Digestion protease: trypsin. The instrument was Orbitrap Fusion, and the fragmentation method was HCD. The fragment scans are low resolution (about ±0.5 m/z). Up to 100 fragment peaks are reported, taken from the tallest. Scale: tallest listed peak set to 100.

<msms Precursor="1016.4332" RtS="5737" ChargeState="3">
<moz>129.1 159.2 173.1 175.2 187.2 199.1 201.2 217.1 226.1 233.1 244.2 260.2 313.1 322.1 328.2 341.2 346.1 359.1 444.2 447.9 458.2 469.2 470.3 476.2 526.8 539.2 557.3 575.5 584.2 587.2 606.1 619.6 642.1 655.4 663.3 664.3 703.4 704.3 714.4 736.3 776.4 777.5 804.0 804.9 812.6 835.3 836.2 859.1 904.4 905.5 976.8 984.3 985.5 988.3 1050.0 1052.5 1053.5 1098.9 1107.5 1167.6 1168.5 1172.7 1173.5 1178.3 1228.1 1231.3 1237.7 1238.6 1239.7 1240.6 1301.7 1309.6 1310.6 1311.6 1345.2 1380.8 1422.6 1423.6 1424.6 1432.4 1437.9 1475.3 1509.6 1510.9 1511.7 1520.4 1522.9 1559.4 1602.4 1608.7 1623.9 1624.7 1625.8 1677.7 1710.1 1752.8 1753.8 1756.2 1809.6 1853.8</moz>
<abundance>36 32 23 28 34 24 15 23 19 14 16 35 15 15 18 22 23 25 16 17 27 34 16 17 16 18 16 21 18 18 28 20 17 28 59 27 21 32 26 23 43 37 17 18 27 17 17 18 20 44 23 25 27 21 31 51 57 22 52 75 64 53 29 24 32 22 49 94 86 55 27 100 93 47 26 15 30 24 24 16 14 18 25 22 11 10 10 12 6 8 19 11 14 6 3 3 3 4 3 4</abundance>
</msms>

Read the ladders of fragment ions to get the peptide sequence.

Precursor: m/z 1016.4332; charge: 3+; neutral mass: 3046.278 Da.

Starting from water plus a proton (19.018), the y series reads from the C-terminus:
y1 175.2: +156.2 = R
y2 322.1: +146.9 = F
y3 469.2: +147.1 = F
y5 663.3: +194.1 = a gap that may be G + H, or P + P (this step gives no order)
y6 776.4: +113.1 = L/I
y7 905.5: +129.1 = E
y8 1052.5: +147.0 = F
y9 1167.6: +115.1 = D
y10 1238.6: +71.0 = A
y11 1309.6: +71.0 = A
y12 1422.6: +113.0 = L/I
y13 1509.6: +87.0 = S
y14 1623.9: +114.3 = N
y15 1752.8: +128.9 = E
y16 1853.8: +101.0 = T
Delta (MH+ - last y): 1193.5 = residues not identified by this step

Beginning at a proton (1.007), read the b ions from the N-terminus:
b? 187.2: +186.2 = a gap that may be W, or A + D, or E + G, or S + V (this step gives no order)
b? 244.2: +57.0 = G
b? 359.1: +114.9 = D
b? 704.3: +345.2 = residues not identified by this step
b? 835.3: +131.0 = M
b? 1424.6: +589.3 = residues not identified by this step
b? 1809.6: +385.0 = residues not identified by this step

Across the two ladders, b 835.3 to the complement of y 1853.8: 359.2 = residues not identified by this step

Reading, N- to C-terminus: (186.2 Da)GD(345.2 Da)M(359.2 Da)TENSLAADFEL(194.1 Da)FFR (unresolved stretches are given as masses). Leu and Ile weigh the same, so both are written L.

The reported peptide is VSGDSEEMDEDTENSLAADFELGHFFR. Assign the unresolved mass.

VS weighs 186.100, for the gap of 186.2.
SEE weighs 345.117, for the gap of 345.2.
DED weighs 359.096, for the gap of 359.2.
GH weighs 194.080, for the gap of 194.1.
Calculated mass 3046.277 Da; observed 3046.278 Da.

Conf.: very strong
Interpreted peaks: y11 = 1309.6; y10 = 1238.6; y11 13C = 1310.6; y10 13C = 1239.7; y9 = 1167.6; y9 13C = 1168.5; y5 = 663.3; y20++ = 1172.7; y8 = 1052.5; y7 = 905.5; y6 = 776.4; b2 = 187.2; y3 = 469.2; b7 = 704.3; a2 = 159.2; y12 = 1422.6; y1 = 175.2; y11++ = 655.4; y22++ = 1301.7; y5 13C = 664.3; y14++ = 812.6; y23++ = 1345.2; b4 = 359.1; y13 = 1509.6; b13 = 1424.6; y12 13C = 1423.6; b4-H2O = 341.2; b3-H2O = 226.1; y14 = 1623.9; b8 = 835.3; b3 = 244.2; b6-H2O = 557.3; y8++ = 526.8; y2 = 322.1; y14 13C = 1624.7; y16 = 1853.8; b17 = 1809.6; y15 = 1752.8; y15 13C = 1753.8